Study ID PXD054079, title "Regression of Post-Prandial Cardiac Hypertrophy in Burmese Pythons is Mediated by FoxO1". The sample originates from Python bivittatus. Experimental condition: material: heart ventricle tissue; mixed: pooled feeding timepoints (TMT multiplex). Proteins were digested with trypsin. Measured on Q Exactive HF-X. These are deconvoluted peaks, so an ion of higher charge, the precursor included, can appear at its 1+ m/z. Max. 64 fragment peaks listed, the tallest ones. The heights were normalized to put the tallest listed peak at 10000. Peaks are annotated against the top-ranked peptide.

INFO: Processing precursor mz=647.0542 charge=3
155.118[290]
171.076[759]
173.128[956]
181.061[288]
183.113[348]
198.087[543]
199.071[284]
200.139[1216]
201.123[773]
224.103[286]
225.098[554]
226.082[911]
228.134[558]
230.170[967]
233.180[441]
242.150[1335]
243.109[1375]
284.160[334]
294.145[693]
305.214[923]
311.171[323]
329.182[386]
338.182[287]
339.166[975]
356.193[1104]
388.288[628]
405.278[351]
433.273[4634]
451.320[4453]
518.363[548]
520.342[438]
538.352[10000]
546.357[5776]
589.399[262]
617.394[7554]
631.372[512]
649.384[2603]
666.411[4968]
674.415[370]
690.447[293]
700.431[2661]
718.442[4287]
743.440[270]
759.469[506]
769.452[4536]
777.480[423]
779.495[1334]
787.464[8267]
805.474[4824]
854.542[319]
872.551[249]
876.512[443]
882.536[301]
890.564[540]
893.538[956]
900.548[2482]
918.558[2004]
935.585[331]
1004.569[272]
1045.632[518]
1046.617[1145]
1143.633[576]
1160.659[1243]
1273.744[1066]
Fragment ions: {"y1 +K(+304.21)": 451.32, "y2 +S": 538.35, "y3 +Q": 666.41, "y4 +L": 779.50, "y5 +N": 893.54, "b1 +(+304.21)-Q": 433.27, "b2 +I": 546.36, "b3 +A": 617.39, "b4 +T": 718.44, "b5 +S": 805.47, "b6 +L": 918.56, "b7 +Q": 1046.62, "b8 +N": 1160.66, "b9 +L": 1273.74, "y2-H2O": 520.34, "y3-NH3": 649.38, "y5-NH3": 876.51, "y6-NH3": 1004.57, "b4-H2O": 700.43, "b5-H2O": 787.46, "b6-H2O": 900.55, "b8-NH3": 1143.63, "a1": 405.28, "a2": 518.36, "a3": 589.40, "a4": 690.45, "a5": 777.48, "a6": 890.56, "SL-CO internal": 173.13, "SL-H2O internal": 183.11, "NL-CO internal": 200.14, "SL internal": 201.12, "NL internal": 228.13, "LQ internal": 242.15, "QN internal": 243.11, "SLQ-H2O internal": 311.17, "SLQ internal": 329.18, "LQN internal": 356.19, "intact tag": 305.21}
Possible identities: {"(+304.21)-QIATSLQNLQSK(+304.21)": 0.99}
PTMs: a TMTpro tag on the N-terminus and a TMTpro tag on K12
Molecular formula: C72[13C]14H149N19[15N]4O26
Error: +0.6 ppm
Intensity explained: 84%
Cleavages seen: 11 of 11
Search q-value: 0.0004
From protein: Vinculin (VCL, A0A9F2N7E9)
Residues: 465-476
Neutral mass: 1938.141 Da
Residues whose order the peaks leave open: none